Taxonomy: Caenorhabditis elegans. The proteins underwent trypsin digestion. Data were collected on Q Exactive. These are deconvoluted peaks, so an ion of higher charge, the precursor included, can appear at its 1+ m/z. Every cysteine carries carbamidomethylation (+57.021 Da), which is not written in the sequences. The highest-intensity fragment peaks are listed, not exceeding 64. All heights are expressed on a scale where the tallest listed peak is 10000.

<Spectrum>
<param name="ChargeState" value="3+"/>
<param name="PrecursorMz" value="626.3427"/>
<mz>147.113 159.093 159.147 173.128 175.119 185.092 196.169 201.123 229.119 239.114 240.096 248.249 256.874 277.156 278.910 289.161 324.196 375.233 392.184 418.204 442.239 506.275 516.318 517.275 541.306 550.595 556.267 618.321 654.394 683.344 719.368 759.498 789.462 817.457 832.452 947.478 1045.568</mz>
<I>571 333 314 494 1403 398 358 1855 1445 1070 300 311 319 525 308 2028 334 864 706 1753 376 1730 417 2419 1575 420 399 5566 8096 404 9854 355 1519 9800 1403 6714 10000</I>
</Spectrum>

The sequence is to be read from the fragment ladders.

Precursor neutral mass is 1876.006 Da (m/z 626.3427, charge state 3+).

Stepping through the y ions from the C-terminus, beginning from water plus a proton (19.018):
y1 175.119: +156.101 = R
y2 289.161: +114.042 = N
y3 418.204: +129.043 = E
y4 517.275: +99.071 = V
y5 618.321: +101.046 = T
y6 719.368: +101.047 = T
y7 832.452: +113.084 = L/I
y8 947.478: +115.026 = D
Taking the last y ion from MH+ leaves 929.54 = an unassigned stretch

b ladder as read from the N-terminus, with a proton (1.007) as the base:
b 442.239: +441.232 = an unassigned stretch
b 541.306: +99.067 = V
b 654.394: +113.088 = L/I
b 817.457: +163.063 = Y
b 1045.568: +228.111 = maybe D + L/I, or E + V, or M + P; order not shown

Joining the ladders at b 817.457 and y 947.478: 113.09 = L/I

So far the sequence reads <gap 441.232>VLYLDLTTVENR, with masses in place of the unread parts. Read L as L or I.

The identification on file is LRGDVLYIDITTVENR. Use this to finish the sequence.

441.232 = LRGD (calculated 441.234)
The whole peptide comes to 1876.005 Da, against 1876.006 measured.

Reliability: 0.99
Peak labels: {"b(9)": 1045.568, "y(6)": 719.368, "b(7)": 817.457, "b(6)": 654.394, "y(8)": 947.478, "y(5)": 618.321, "y(4)": 517.275, "y(2)": 289.161, "internal TV": 201.123, "y(3)": 418.204, "b(5)": 541.306, "a(7)": 789.462, "internal ID": 229.119, "y(1)": 175.119, "y(7)": 832.452, "internal YID": 392.184, "internal LY": 277.156, "internal TV-CO": 173.128, "b(4)": 442.239}